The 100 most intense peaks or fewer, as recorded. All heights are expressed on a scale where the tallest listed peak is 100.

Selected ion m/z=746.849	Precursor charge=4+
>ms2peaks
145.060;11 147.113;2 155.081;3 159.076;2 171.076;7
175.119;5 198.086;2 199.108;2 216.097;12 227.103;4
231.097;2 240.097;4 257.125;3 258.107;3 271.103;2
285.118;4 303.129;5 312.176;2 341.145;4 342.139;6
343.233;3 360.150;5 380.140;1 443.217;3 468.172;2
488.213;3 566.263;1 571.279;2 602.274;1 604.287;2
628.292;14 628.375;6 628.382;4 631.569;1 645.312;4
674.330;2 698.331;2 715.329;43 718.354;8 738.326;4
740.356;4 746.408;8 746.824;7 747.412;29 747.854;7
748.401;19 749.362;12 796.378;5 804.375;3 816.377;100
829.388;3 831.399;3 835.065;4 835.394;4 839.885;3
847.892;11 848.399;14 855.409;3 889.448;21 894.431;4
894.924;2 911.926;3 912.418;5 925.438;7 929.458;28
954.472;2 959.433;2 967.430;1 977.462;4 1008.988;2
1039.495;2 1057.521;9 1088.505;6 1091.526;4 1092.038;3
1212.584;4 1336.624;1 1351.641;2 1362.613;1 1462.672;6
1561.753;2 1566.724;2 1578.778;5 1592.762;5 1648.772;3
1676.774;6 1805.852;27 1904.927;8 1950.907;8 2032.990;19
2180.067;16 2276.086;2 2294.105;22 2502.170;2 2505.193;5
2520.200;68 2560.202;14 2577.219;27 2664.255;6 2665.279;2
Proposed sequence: unknown
Observed mass: 2983.367 Da

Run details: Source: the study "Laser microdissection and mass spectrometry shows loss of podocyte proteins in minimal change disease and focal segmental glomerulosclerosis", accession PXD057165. The material is from Homo sapiens. Sample conditions: material: kidney glomeruli (laser-microdissected, FFPE biopsy); clinical group: membranous nephropathy. The digesting enzyme was trypsin. Instrument used: Q Exactive.